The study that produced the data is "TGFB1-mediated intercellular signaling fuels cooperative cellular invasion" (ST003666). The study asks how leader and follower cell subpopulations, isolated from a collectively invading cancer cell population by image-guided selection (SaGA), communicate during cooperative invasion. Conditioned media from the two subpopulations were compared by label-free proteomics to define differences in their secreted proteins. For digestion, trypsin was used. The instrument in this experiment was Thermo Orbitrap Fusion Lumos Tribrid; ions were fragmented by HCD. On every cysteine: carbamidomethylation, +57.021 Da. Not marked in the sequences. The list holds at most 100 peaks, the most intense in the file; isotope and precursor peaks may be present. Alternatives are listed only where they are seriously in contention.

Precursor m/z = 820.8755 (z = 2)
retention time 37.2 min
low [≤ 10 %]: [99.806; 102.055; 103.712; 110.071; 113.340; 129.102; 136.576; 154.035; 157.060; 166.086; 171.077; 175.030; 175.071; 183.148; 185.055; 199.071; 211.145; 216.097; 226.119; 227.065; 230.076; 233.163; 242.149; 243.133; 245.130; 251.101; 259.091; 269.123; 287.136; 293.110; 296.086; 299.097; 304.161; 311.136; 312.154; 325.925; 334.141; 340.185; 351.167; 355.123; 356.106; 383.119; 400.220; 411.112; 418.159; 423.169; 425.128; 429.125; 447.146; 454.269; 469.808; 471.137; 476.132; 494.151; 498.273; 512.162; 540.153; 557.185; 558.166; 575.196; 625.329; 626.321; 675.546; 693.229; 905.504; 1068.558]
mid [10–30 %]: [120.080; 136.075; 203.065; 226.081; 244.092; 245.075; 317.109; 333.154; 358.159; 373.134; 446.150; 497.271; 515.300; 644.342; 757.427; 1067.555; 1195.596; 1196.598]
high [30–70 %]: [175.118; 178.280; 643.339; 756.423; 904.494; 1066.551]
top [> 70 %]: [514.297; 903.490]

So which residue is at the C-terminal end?
Residue: arginine (R).

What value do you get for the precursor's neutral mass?
Evaluating 2 × (m/z − 1.00728) gives 1639.736 Da.

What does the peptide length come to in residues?
The peptide has 13 residues.

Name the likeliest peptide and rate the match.
SDNEEYFIEPLER 99%

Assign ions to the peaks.
Imm-E: 102.055
Imm-F: 120.080
Imm-Y: 136.075
a2: 175.071
y1: 175.118
internal PL-CO: 183.148
b2-H2O: 185.055
b2: 203.065
internal PL: 211.145
internal NE-CO: 216.097
internal NE-H2O: 226.081
internal DN: 230.076
internal IE: 243.133
internal NE: 244.092
internal EE: 259.091
y2-NH3: 287.136
internal EY: 293.110
b3-H2O: 299.097
y2: 304.161
internal YF: 311.136
b3: 317.109
internal IEP: 340.185
internal NEE-H2O: 355.123
internal NEE: 373.134
y3-NH3: 400.220
a4: 418.159
b4-NH3: 429.125
b4: 446.150
y4-NH3: 497.271
y4-NH3 M+1: 498.273
y4: 514.297
y4 M+1: 515.300
b5-H2O: 557.185
b5-NH3: 558.166
b5: 575.196
y5-H2O: 625.329
y5: 643.339
y5 M+1: 644.342
y6: 756.423
y6 M+1: 757.427
y7: 903.490
y7 M+1: 904.494
y7 M+2: 905.504
y8: 1066.551
y8 M+1: 1067.555
y8 M+2: 1068.558
y9: 1195.596
y9 M+1: 1196.598